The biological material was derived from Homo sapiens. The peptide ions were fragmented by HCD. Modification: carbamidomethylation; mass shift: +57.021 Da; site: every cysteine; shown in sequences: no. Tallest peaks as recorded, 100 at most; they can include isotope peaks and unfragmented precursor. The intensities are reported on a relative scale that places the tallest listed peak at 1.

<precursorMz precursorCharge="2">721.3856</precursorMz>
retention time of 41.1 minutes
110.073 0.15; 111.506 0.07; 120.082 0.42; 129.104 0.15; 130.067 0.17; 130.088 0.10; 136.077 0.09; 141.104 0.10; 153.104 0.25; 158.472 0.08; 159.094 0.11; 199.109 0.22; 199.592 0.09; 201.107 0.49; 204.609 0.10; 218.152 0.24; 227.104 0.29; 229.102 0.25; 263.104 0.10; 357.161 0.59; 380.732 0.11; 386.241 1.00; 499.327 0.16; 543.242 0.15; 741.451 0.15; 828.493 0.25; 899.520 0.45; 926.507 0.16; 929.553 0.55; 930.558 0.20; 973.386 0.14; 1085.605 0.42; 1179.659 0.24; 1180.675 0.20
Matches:
1. PMQWASLELPAAK | very high
Elemental formula: C66H104N16O18S; Calculated mass: 1440.7435 Da; Precursor error: +9.1 ppm; Share of listed intensity explained: 55%; Protein: Cysteine and histidine-rich domain-containing protein 1 (CHORDC1, Q9UHD1); Residues: 309-321; Taxon: Homo sapiens; Residues whose order the peaks leave open: P1-M2, L7-E8, P10-A11, A12-K13
Interpreted peaks:
y(1)-H2O+ 129.104
y(1)-NH3+ 130.088
imm W 159.094
a(2)+ 201.107
y(2)+ 218.152
b(2)+ 229.102
b(3)+ 357.161
y(4)+ 386.241
y(5)+ 499.327
b(4)+ 543.242
y(7)+ 741.451
y(8)+ 828.493
y(9)+ 899.520
y(10)+ 1085.605